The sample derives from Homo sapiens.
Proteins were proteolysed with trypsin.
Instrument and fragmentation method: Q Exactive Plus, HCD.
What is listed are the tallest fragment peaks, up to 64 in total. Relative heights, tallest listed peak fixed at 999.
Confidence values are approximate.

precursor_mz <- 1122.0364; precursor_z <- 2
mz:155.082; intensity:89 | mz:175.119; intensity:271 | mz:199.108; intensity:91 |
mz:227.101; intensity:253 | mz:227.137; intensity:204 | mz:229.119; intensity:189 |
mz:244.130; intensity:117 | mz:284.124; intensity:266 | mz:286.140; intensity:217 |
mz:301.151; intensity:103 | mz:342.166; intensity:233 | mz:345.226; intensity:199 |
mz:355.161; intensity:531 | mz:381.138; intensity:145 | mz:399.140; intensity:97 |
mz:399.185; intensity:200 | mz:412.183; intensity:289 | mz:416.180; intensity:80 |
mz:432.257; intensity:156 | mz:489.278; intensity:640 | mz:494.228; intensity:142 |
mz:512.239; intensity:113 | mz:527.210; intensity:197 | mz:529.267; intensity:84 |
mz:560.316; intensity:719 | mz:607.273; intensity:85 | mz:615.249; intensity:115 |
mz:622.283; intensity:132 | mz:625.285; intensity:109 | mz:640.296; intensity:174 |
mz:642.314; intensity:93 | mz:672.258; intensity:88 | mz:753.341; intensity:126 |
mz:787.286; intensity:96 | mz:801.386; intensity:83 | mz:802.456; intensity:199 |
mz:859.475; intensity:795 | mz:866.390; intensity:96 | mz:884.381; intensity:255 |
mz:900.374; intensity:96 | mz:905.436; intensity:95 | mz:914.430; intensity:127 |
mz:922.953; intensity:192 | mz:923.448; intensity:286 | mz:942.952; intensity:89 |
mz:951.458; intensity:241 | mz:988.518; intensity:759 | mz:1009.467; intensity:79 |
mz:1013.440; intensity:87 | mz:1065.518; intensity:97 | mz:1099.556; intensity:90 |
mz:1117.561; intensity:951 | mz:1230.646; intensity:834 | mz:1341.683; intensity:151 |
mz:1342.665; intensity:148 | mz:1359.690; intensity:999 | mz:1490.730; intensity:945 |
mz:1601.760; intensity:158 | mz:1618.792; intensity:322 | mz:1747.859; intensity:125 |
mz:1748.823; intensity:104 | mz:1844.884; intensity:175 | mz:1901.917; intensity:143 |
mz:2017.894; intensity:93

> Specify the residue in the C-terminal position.
Arginine, symbol R.

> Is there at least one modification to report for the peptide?
Yes. To be listed: acetylation on the N-terminus and a diglycine remnant of ubiquitin on K14.

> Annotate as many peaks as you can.
175.12 y1, 345.23 y3, 432.26 y4, 489.28 y5, 560.32 y6, 802.46 y7, 859.48 y8, 988.52 y9, 1117.56 y10, 1230.65 y11, 1359.69 y12, 1490.73 y13, 1618.79 y14, 1844.88 y16, 922.95 y16^2+, 1901.92 y17, 951.46 y17^2+, 1065.52 y19^2+, 227.14 b2, 342.17 b3, 399.19 b4, 625.29 b6, 753.34 b7, 884.38 b8, 1099.56 y10-H2O, 1341.68 y12-H2O, 1342.67 y12-NH3, 1601.76 y14-NH3, 801.39 y14-NH3^2+, 914.43 y16-NH3^2+, 942.95 y17-NH3^2+, 607.27 b6-H2O, 155.08 int(GP), 199.11 int(PE-CO), 227.10 int(PE), 229.12 int(LD), 284.12 int(GPE), 286.14 int(LDG), 355.16 int(PEQ), 412.18 int(GPEQ), 615.25 int(PEQME), 923.45 y16^2+ 13C

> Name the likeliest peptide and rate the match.
[+42.0106]-ALDGPEQMELEEGK[+114.0429]AGSGLR (0.99)

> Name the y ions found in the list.
y1, y3, y4, y5, y6, y7, y8, y9, y10, y11, y12, y13, y14, y16, y17 and y19.

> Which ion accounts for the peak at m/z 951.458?
Ion: y17^2+. m/z: 951.458. Corresponds to the last 17 residues (GPEQMELEEGKAGSGLR), charge 2+.

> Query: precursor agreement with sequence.
That is an error of +2.1 ppm, since the calculated m/z is 1122.0341.